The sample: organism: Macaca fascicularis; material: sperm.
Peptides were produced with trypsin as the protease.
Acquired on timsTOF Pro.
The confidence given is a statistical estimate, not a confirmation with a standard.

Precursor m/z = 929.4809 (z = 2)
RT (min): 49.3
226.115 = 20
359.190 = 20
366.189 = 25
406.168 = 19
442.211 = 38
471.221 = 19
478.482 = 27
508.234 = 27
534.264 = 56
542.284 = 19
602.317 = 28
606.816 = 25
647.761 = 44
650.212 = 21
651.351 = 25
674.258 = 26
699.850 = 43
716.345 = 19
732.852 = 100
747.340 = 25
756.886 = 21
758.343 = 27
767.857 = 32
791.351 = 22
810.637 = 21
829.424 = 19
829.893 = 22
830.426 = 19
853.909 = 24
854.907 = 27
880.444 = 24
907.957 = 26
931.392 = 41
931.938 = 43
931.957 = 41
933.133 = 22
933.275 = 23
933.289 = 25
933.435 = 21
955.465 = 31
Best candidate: SLFWLQKPLEEQPDK
ID confidence: fairly confident
Modified residues: none
Molecular formula: C87H132N20O25
Precursor mass error: -10.8 ppm
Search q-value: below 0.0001
Order not fixed by the main ion series: S1-L2, F3-W4, L5-Q6, P8-Q12, P13-K15
Identified fragments:
y(3) 359.190
b(4) 534.264
y(9)²⁺ 542.284
y(13)²⁺ 829.424
y(8) 955.465